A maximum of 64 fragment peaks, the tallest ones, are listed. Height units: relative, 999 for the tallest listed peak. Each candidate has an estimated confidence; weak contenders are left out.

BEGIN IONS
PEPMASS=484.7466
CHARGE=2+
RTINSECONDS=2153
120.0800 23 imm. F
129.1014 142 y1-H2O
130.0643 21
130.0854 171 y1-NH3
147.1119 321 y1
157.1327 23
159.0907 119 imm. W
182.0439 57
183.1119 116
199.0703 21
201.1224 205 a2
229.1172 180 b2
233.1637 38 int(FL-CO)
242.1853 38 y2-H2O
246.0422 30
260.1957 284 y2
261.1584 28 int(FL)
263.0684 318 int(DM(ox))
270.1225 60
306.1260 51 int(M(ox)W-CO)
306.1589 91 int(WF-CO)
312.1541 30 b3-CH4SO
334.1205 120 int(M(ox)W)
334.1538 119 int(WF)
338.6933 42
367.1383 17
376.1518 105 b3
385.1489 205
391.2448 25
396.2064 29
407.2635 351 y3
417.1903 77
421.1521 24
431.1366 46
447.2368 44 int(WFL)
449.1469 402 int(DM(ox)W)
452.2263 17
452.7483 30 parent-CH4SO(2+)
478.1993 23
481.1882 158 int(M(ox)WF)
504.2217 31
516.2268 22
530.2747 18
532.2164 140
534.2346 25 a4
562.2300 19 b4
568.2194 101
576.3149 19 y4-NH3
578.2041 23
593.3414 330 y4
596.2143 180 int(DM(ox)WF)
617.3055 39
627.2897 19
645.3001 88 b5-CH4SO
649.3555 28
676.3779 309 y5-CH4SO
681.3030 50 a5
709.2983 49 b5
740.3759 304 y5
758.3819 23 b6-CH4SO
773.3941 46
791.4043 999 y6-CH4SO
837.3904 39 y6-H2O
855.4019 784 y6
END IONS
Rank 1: IDM(ox)WFLK
How sure: secure
Modifications: oxidation on M3; Molecular formula: C47H69N9O11S; Mass error: -5.2 ppm; Intensity explained: 84%; Cleavages seen: 6 of 6; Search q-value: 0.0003; From protein: Carbamoyl-phosphate synthase, large subunit (carB, A5FNT7); Residues: 457-463; Species: Flavobacterium johnsoniae; Observed mass: 967.479 Da

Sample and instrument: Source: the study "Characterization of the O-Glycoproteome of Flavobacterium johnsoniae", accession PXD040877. Sample species: Flavobacterium johnsoniae UW101. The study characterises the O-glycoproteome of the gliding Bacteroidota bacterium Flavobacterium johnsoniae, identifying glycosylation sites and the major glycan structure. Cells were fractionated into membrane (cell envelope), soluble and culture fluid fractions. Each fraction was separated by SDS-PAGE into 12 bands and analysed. Digestion enzyme: trypsin. Mass spectrometer used: Orbitrap Fusion Lumos.